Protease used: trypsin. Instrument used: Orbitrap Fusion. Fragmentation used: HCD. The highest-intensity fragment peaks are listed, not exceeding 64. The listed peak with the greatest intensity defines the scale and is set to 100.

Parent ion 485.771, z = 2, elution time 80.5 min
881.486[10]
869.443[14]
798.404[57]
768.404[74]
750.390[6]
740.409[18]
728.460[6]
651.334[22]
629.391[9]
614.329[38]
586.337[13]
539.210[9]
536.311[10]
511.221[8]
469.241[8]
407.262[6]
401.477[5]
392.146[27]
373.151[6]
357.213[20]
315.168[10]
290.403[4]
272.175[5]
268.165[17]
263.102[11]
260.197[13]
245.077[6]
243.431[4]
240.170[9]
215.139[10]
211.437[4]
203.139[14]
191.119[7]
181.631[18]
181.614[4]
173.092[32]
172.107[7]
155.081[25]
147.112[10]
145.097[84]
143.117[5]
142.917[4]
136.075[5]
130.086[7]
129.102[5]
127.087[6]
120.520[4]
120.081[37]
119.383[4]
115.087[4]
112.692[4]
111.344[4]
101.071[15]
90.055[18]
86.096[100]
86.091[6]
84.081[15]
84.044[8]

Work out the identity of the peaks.
mz,ion
90.055,y1 +A
203.139,y2 +L
357.213,y4 +PG
315.168,b3 +KGE
614.329,b5 +WL
768.404,b7 +PG
881.486,b8 +L
750.390,b7-H2O
586.337,a5
740.409,a7
268.165,int(LPG)
373.151,int(GEW)
84.044,immonium E-H2O
84.081,immonium K-NH3
86.096,immonium L/I

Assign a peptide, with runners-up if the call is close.
KGEWLPGLA (confidence 0.95)

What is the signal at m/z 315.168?
m/z 315.168 is identified as b3, representing the first 3 residues (KGE), charge 1+.